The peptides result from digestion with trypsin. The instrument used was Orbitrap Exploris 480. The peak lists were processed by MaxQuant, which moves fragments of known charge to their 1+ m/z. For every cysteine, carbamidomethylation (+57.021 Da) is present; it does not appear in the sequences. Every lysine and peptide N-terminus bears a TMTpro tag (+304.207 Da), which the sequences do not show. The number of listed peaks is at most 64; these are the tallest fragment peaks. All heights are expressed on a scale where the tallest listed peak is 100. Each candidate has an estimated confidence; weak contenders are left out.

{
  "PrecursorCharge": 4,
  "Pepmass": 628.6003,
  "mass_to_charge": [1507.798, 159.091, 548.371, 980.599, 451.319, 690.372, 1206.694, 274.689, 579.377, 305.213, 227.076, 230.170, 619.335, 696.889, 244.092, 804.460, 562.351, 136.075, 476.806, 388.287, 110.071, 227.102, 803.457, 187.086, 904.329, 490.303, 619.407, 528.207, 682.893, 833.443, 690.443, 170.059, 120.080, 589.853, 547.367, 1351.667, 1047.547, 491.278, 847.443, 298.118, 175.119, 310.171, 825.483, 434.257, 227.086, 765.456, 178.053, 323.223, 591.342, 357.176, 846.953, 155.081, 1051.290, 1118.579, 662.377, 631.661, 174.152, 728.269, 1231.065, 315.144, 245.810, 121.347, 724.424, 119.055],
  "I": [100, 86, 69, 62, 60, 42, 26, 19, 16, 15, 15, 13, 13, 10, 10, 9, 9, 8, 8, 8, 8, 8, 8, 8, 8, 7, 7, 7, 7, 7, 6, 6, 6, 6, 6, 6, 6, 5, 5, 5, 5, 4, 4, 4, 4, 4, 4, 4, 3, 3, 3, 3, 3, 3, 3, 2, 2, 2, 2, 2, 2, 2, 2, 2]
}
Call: unassigned
Observed mass: 2510.372 Da